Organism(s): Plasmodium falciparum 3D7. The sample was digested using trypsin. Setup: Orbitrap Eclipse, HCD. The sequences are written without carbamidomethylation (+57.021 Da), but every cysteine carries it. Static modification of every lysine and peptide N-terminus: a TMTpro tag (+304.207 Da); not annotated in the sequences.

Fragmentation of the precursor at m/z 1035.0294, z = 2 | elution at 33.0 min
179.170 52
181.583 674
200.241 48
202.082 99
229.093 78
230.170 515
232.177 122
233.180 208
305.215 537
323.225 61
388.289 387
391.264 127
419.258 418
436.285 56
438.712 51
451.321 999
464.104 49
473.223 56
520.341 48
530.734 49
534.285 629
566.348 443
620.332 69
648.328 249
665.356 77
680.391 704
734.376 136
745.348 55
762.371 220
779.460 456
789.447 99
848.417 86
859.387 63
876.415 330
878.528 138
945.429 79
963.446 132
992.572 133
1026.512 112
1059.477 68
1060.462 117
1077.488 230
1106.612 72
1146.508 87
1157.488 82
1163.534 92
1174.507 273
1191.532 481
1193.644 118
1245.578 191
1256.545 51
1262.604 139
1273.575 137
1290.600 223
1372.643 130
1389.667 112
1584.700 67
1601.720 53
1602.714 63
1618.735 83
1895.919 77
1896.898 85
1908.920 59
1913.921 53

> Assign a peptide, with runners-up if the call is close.
NDNNNSNNVVNDK
Confidence: confident

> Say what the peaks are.
y1 (451.321), y2 (566.348), y3 (680.391), y4 (779.460), y5 (878.528), y6 (992.572), y7 (1106.612), y8 (1193.644), b1 (419.258), b2 (534.285), b3 (648.328), b4 (762.371), b5 (876.415), b6 (963.446), b7 (1077.488), b8 (1191.532), b9 (1290.600), b10 (1389.667), b12 (1618.735), b4-NH3 (745.348), b5-NH3 (859.387), b6-H2O (945.429), b7-H2O (1059.477), b7-NH3 (1060.462), b8-NH3 (1174.507), b9-NH3 (1273.575), b10-NH3 (1372.643), b12-NH3 (1601.720), a1 (391.264), a3 (620.332), a4 (734.376), a5 (848.417), a8 (1163.534), a9 (1262.604), precursor-NH3++ (1026.512), NS internal (202.082), NN internal (229.093), intact tag (305.215), b12-NH3 isotope (1602.714)

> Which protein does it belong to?
Ubiquitin carboxyl-terminal hydrolase, putative (PF3D7_0726500, Q8IBJ1), residues 2653 to 2665.

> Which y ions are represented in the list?
y1, y2, y3, y4, y5, y6, y7 and y8.

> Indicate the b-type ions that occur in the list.
b1, b2, b3, b4, b5, b6, b7, b8, b9, b10 and b12.

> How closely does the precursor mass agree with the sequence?
From the calculated m/z, 1035.0288, an error of +0.6 ppm follows.